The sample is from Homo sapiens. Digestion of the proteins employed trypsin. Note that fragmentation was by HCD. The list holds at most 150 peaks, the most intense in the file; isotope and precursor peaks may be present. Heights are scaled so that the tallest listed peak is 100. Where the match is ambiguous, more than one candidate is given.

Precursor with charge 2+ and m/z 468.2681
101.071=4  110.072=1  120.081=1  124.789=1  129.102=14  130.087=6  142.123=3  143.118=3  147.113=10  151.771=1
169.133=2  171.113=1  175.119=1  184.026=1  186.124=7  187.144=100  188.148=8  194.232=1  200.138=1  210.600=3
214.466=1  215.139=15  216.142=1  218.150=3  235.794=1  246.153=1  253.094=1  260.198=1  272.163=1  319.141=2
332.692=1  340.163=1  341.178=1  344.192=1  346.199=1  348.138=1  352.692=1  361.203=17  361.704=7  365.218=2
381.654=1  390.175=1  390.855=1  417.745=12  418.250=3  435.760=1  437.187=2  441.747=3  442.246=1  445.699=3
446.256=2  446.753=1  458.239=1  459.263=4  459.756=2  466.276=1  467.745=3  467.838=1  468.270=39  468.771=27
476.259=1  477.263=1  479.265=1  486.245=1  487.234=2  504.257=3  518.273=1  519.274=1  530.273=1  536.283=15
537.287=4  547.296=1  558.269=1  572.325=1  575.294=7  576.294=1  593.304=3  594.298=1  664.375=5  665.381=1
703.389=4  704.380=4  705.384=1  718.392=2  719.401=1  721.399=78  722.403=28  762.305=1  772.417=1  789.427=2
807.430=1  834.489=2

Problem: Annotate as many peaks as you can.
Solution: 147.113 is y1, 218.150 is y2, 365.218 is y3, 479.265 is y4, 536.283 is y5, 664.375 is y6, 332.692 is y6^2+, 721.399 is y7, 361.203 is y7^2+, 834.489 is y8, 417.745 is y8^2+, 215.139 is b2, 272.163 is b3, 718.392 is b7, 789.427 is b8, 129.102 is y1-H2O, 130.087 is y1-NH3, 200.138 is y2-H2O, 704.380 is y7-NH3, 352.692 is y7-NH3^2+, 187.144 is a2, 459.263 is prec-H2O^2+, 459.756 is prec-NH3^2+, 468.270 is prec^2+, 143.118 is IG-CO internal, 171.113 is IG internal, 186.124 is GK internal, 319.141 is GNF internal, 390.175 is GNFA internal, 120.081 is immonium F, 188.148 is a2 13C, 216.142 is b2 13C, 361.704 is y7^2+ 13C, 418.250 is y8^2+ 13C, 468.771 is prec^2+ 13C, 537.287 is y5 13C, 665.381 is y6 13C, 705.384 is y7-NH3 13C, 719.401 is b7 13C, 722.403 is y7 13C

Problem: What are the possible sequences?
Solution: TIGKGNFAK (near certain)

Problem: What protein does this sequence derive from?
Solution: Serine/threonine-protein kinase MARK1 (MARK1, Q9P0L2), residues 65 to 73; number of other genes with the same peptide: 3.

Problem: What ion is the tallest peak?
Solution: That's a2 at m/z 187.144, in other words the first 2 residues (TI), charge 1+, minus CO.

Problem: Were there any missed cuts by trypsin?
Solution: 1, after K4.

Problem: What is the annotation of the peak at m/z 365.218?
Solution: You are looking at y3 at m/z 365.218, which corresponds to the last 3 residues (FAK), charge 1+.